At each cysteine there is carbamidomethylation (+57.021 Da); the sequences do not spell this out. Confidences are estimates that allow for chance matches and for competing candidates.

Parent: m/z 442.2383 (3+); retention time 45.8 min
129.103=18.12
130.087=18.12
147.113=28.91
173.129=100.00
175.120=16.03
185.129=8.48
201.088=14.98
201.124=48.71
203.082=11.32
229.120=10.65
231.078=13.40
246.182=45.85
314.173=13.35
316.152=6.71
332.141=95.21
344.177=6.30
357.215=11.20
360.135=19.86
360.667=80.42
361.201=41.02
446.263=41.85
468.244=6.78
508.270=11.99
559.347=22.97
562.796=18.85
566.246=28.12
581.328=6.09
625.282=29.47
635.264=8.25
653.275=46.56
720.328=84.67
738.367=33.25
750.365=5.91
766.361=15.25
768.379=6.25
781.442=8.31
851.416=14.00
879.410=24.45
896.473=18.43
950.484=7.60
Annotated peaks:
ion	m/z
y1-H2O	129.103
y1-NH3	130.087
y1	147.113
a2	173.129
internal-IA	185.129
internal-AE	201.088
b2	201.124
internal-LD	229.120
y2	246.182
internal-IAE	314.173
b3	316.152
y3-H2O	357.215
y4	446.263
y5	559.347
y10++	562.796
b5	566.246
a6	625.282
b6-H2O	635.264
b6	653.275
a7	738.367
b7	766.361
y8	896.473
b9	950.484
Proposed peptide: SLDLDSIIAEVK and a sodium ion in place of a proton (+21.982 Da), position not fixed by the fragments
Reliability: strong
Not ruled out: none
Species: Homo sapiens; Neutral mass: 1323.693 Da

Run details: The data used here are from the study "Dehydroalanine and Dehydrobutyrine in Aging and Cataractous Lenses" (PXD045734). Sampled organism(s): Homo sapiens. Experimental condition: material: lens fiber cells; extract: urea-insoluble fraction. The proteins were cleaved with trypsin. Fragment spectra were generated by HCD and measured on Q Exactive.